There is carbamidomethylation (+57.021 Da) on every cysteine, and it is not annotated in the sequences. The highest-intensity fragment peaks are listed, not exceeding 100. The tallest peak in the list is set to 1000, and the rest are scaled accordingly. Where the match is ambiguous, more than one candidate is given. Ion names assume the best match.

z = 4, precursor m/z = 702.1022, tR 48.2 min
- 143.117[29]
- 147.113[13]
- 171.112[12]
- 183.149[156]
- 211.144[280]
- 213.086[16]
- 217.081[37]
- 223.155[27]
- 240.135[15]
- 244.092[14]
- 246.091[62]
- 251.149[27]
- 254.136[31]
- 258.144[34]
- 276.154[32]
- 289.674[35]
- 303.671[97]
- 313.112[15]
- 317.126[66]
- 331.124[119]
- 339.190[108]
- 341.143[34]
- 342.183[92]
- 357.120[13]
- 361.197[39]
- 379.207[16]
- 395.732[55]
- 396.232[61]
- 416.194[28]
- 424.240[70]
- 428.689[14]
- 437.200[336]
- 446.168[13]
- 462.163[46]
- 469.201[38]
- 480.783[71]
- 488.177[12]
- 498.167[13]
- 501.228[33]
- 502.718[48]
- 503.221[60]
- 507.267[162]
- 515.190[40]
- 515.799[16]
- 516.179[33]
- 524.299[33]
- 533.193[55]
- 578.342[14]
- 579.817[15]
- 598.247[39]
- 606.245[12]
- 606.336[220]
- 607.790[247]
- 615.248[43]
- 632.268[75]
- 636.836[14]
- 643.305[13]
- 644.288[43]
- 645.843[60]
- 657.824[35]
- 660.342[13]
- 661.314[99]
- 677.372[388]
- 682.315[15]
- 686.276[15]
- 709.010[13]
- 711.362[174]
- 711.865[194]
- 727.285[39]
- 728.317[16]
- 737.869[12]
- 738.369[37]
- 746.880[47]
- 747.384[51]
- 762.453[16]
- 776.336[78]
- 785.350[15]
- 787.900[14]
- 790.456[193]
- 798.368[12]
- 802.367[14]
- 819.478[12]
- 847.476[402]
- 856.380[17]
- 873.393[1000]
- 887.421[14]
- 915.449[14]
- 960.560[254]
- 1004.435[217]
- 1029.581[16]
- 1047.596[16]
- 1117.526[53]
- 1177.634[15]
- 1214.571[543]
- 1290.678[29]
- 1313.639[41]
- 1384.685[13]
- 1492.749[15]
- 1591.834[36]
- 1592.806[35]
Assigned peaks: 147.113 = y1 +K; 276.154 = y2 +E; 661.314 = y5 +QQE; 776.336 = y6 +D; 873.393 = y7 +P; 437.200 = y7 2+; 1004.435 = y8 +M; 502.718 = y8 2+; 1117.526 = y9 +L; 1214.571 = y10 +P; 607.790 = y10 2+; 1313.639 = y11 +V; 1384.685 = y12 +A; 251.149 = b2 +HI; 379.207 = b3 +Q; 507.267 = b4 +Q; 254.136 = b4 2+; 606.336 = b5 +V; 303.671 = b5 2+; 677.372 = b6 +A; 339.190 = b6 2+; 790.456 = b7 +L; 395.732 = b7 2+; 847.476 = b8 +G; 424.240 = b8 2+; 960.560 = b9 +I; 480.783 = b9 2+; 1047.596 = b10 +S; 524.299 = b10 2+; 1290.678 = b12 +EN; 645.843 = b12 2+; 711.362 = b13 2+ +M; 1492.749 = b14 +A; 746.880 = b14 2+; 1591.834 = b15 +V; 258.144 = y2-H2O; 643.305 = y5-H2O; 644.288 = y5-NH3; 428.689 = y7-NH3 2+; 361.197 = b3-H2O; 660.342 = b6-NH3; 1029.581 = b10-H2O; 579.817 = b11-H2O 2+; 636.836 = b12-H2O 2+; 737.869 = b14-H2O 2+; 738.369 = b14-NH3 2+; 787.900 = b15-NH3 2+; 223.155 = a2; 578.342 = a5; 819.478 = a8; 143.117 = int. VA-CO; 171.112 = int. VA; 183.149 = int. PL-CO; 211.144 = int. PL; 213.086 = int. PD; 217.081 = int. SE; 244.092 = int. EN; 246.091 = int. NM; 313.112 = int. SEN-H2O; 317.126 = int. NMA; 331.124 = int. SEN; 341.143 = int. PDQ; 342.183 = int. PLM; 416.194 = int. NMAV; 446.168 = int. ENMA; 462.163 = int. SENM; 469.201 = int. PDQQ; 598.247 = int. PDQQE; 727.285 = int. PDQQEE; 503.221 = y8 2+ isotope; 711.865 = b13 2+ isotope; 747.384 = b14 2+ isotope
Candidates:
  HIQQVALGISENMAVPLMPDQQEEK (confidence 99%)
Theoretical neutral mass: 2804.3837 Da
Matched intensity: 91%
Bond coverage: 20 of 24
Protein match: Kinesin-like protein KIF6 (KIF6, Q6ZMV9)
Organism: Homo sapiens
Order not fixed by the main ion series: H1-I2, E11-N12, Q21-E23

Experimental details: The sample is from Homo sapiens. Digested with trypsin. The fragmentation method was HCD.